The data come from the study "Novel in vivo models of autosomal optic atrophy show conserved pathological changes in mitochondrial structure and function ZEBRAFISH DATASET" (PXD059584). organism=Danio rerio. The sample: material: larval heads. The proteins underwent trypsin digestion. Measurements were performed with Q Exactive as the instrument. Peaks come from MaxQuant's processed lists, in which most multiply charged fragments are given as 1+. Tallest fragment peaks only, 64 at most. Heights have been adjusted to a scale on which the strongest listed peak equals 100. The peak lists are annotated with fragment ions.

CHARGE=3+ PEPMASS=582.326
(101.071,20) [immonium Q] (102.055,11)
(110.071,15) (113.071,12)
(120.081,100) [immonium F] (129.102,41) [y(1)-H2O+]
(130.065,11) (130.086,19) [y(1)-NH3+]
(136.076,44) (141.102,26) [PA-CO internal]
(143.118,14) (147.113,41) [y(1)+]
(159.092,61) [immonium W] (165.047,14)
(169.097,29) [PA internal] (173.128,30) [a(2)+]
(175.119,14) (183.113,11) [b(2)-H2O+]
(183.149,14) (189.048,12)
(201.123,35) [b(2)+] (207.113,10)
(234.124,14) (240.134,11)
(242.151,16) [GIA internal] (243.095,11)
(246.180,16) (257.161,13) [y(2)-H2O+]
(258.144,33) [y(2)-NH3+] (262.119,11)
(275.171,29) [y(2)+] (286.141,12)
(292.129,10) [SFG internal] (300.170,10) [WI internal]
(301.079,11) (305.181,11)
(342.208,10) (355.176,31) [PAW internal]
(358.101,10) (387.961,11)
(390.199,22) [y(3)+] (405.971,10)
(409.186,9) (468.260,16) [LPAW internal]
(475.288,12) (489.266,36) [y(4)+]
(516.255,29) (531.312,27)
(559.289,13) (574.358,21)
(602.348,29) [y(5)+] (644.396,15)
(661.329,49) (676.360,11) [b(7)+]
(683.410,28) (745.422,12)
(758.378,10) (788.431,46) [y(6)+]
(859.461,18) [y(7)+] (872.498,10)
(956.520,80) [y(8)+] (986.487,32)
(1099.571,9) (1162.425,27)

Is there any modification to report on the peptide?
No, nothing to report.

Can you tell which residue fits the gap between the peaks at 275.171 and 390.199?
For a gap of 115.028, the match is aspartate (D), with residue mass 115.027.

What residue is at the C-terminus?
Lysine, i.e. K.

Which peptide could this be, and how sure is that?
VTSFGIALPAWIVDQK
Est. probability: 99%

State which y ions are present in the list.
y1, y2, y3, y4, y5, y6, y7 and y8.

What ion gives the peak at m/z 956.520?
At m/z 956.520 the ion is y(8)+, which denotes the last 8 residues (PAWIVDQK), charge 1+.

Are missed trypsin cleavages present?
Count: 0.

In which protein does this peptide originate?
Translocation protein SEC63 homolog (sec63, Q6DGY6), residues 172 to 187.